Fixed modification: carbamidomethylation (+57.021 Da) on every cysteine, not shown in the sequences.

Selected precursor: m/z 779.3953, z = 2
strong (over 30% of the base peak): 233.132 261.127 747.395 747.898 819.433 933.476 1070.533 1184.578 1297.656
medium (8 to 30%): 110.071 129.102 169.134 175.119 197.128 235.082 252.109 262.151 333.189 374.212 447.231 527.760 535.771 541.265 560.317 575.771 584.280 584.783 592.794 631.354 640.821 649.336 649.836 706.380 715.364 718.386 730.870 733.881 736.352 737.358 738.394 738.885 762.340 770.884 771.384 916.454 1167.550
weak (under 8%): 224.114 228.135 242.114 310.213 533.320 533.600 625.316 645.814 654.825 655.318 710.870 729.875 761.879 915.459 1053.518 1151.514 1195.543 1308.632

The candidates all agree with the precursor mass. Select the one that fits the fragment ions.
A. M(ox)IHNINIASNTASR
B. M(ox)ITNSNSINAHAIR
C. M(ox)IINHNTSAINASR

M(ox)IINHNTSAINASR, choice C.

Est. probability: 99%
Ions assigned: {"110.07": "H immonium", "175.12": "y1", "197.13": "b2-CH4SO", "224.11": "int NH-CO", "228.14": "int IN", "233.13": "a2", "252.11": "int NH", "261.13": "b2", "262.15": "y2", "310.21": "b3-CH4SO", "333.19": "y3", "374.21": "b3", "447.23": "y4", "535.77": "y10^2+", "560.32": "y5", "584.28": "y11-NH3^2+", "584.78": "y11-NH3^2+ M+1", "592.79": "y11^2+", "625.32": "b5", "631.35": "y6", "640.82": "y12-NH3^2+", "649.34": "y12^2+", "649.84": "y12^2+ M+1", "718.39": "y7", "747.40": "p-CH4SO^2+", "747.90": "p-CH4SO^2+ M+1", "770.88": "p-NH3^2+", "771.38": "p-NH3^2+ M+1", "819.43": "y8", "915.46": "y9-H2O", "916.45": "y9-NH3", "933.48": "y9", "1053.52": "y10-NH3", "1070.53": "y10", "1167.55": "y11-NH3", "1184.58": "y11", "1297.66": "y12"}